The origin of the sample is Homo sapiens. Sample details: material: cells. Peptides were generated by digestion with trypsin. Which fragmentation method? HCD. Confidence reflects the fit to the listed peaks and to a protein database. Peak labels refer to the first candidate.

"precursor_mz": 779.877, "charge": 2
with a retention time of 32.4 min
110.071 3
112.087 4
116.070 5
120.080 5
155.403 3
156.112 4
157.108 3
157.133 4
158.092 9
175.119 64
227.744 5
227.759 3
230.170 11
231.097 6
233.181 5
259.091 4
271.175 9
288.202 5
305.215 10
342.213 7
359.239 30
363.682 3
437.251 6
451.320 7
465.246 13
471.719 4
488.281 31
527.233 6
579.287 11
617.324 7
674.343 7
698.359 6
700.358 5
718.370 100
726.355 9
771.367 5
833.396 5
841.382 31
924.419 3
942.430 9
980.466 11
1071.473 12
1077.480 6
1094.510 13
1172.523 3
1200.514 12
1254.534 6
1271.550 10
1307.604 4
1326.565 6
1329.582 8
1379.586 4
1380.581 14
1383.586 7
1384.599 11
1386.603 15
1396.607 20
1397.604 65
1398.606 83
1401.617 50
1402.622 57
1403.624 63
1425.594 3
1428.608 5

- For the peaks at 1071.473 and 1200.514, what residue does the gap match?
  They sit 129.041 apart, and that matches glutamate (E) (residue mass 129.043).

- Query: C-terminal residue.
  Arginine, R.

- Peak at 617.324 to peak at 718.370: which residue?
  Subtraction gives 101.046, which matches the residue mass of threonine (T) (101.048).

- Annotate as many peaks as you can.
  y1+ 175.119, y2+ 288.202, y3+ 359.239, y4+ 488.281, y5+ 617.324, y6+ 718.370, y7+ 833.396, y8+ 980.466, y9+ 1094.510, b1+ 465.246, b2+ 579.287, b3+ 726.355, b4+ 841.382, b5+ 942.430, b6+ 1071.473, b7+ 1200.514, b8+ 1271.550, y1-H2O+ 157.108, y1-NH3+ 158.092, y2-NH3+ 271.175, y3-NH3+ 342.213, y6-H2O+ 700.358, y9-NH3+ 1077.480, b5-H2O+ 924.419, b8-NH3+ 1254.534, a1+ 437.251, a3+ 698.359, a7+ 1172.523, prec-NH3++ 771.367, TE internal 231.097, EE internal 259.091, Imm-R-NH3 112.087, Imm-F 120.080, tag ion 305.215

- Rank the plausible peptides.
  1. [+304.2071]-C[+57.0215]NFDTEEALR (high)

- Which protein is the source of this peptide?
  Mesoderm induction early response protein 1 (MIER1, Q8N108), residues 263 to 272.

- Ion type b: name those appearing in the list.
  b1, b2, b3, b4, b5, b6, b7 and b8.

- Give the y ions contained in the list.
  y1, y2, y3, y4, y5, y6, y7, y8 and y9.